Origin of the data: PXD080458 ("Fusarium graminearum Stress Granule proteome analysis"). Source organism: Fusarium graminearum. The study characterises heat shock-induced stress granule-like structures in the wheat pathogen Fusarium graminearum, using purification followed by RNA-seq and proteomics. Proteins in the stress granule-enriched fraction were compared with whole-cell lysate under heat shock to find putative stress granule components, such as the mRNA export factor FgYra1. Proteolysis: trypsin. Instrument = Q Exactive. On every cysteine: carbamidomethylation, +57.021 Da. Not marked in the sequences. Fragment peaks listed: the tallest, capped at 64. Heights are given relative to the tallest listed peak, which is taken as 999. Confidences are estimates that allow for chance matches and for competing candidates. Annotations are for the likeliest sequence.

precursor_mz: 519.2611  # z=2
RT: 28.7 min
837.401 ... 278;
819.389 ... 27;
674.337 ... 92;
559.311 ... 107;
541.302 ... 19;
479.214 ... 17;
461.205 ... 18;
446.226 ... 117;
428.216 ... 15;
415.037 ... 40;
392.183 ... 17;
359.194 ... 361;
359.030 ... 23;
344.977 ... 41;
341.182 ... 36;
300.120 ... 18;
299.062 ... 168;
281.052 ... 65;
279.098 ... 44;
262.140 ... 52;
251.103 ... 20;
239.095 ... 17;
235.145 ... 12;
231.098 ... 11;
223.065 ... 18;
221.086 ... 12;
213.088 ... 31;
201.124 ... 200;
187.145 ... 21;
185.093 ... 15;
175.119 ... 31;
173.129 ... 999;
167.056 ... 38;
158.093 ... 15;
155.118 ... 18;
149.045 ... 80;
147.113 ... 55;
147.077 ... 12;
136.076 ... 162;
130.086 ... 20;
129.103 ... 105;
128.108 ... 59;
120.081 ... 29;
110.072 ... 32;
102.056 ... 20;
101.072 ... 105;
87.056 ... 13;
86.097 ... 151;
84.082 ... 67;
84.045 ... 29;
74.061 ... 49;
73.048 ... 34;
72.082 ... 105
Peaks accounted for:
  173.129 a2+
  359.194 y3+
  837.401 y7+
  201.124 b2+
  136.076 imm. Y
  86.097 imm. L/I
  446.226 y4+
  559.311 y5+
  72.082 imm. V
  129.103 y1-H2O+
  674.337 y6+
  84.082 imm. K-NH3
  147.113 y1+
  262.140 y2+
  74.061 a1+
  279.098 int(YD)
  341.182 y3-H2O+
  213.088 int(PD)
  819.389 y7-H2O+
  130.086 y1-NH3+
  251.103 int(YD-CO)
  541.302 y5-H2O+
  461.205 b4-H2O+
  300.120 int(SPD)
  479.214 b4+
  392.183 int(YDL)
  185.093 int(SP)
  428.216 y4-H2O+
Proposed peptide: TVYDLSPDK (very high, 99%)
Mods: none; Theoretical neutral mass: 1036.5077 Da; Precursor mass error: -0.0 ppm; Explained intensity: 77%; Bonds covered: 7 of 8; Precursor neutral mass: 1036.508 Da; Residues the ladder does not order: T1-V2